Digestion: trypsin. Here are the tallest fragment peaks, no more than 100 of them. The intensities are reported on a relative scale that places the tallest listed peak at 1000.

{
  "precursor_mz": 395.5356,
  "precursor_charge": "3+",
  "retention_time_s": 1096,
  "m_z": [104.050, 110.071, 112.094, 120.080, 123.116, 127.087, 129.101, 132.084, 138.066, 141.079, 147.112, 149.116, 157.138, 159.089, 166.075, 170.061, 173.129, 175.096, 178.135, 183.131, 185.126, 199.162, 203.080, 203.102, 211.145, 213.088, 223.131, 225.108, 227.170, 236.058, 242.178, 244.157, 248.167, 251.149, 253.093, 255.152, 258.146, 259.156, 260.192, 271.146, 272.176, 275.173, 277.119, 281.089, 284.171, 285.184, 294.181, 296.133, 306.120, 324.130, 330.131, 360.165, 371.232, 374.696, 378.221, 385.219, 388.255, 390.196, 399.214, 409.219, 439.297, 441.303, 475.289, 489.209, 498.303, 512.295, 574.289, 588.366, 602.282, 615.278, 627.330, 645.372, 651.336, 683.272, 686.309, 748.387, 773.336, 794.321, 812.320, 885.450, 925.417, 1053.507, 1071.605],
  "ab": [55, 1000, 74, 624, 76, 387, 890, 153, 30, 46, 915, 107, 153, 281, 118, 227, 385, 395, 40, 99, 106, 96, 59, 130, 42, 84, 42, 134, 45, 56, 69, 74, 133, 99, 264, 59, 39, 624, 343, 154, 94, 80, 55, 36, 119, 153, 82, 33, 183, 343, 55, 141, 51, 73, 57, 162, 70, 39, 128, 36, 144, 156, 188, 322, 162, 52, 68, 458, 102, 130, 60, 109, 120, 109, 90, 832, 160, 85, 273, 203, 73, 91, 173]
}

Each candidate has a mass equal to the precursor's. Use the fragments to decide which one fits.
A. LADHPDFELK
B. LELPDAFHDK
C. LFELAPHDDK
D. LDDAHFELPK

Candidate A. Matched b and y ions per candidate: 8 for A, 1 for B, 2 for C and 1 for D.

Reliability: 0.98
Marked peaks: immonium H = 110.071 | immonium F = 120.080 | y1-18 = 129.101 | y1 = 147.112 | b2 = 185.126 | y2 = 260.192 | internal ADH = 324.130 | y3-18 = 371.232 | y6^2 = 374.696 | internal PDFEL = 602.282 | y5 = 651.336 | y6 = 748.387 | y7 = 885.450 | b8 = 925.417 | y9-18 = 1053.507